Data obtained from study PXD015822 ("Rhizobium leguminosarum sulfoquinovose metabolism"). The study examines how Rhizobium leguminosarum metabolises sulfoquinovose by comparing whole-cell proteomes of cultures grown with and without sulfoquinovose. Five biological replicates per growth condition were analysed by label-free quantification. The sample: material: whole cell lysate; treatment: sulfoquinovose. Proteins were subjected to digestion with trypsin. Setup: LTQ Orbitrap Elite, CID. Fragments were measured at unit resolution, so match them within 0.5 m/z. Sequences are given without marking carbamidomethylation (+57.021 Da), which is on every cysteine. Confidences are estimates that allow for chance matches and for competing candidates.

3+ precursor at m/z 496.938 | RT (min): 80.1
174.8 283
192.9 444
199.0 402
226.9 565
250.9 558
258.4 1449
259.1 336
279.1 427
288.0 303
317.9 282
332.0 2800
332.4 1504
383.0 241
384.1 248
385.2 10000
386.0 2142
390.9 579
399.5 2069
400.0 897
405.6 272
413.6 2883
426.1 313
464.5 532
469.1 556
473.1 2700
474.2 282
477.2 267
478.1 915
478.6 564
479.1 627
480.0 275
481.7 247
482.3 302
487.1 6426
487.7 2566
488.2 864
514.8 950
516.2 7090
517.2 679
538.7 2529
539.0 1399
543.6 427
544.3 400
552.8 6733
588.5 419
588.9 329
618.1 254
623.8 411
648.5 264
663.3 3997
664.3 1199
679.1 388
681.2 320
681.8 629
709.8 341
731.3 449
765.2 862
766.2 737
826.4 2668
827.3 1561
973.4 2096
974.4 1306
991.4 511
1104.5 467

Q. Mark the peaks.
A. 385.2 y3 +PIR; 516.2 y4 +M; 477.2 b4; 973.4 b8; 487.1 b8^2; 1104.5 b9 +M; 552.8 b9^2; 332.0 b6^2 or y5^2; 413.6 y6^2 or b7^2; 478.1 y7^2 or b8-H2O^2; 663.3 y5 or b6; 826.4 y6 or b7; 386.0 y3 13C; 517.2 y4 13C; 974.4 b8 13C

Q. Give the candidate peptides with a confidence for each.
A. LHIIGEYFMPIR
Posterior probability: 0.99

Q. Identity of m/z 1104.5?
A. Assignment for m/z 1104.5: b9, i.e. the first 9 residues (LHIIGEYFM), charge 1+.

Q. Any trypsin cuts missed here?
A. No missed sites.

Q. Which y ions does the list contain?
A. y3 and y4.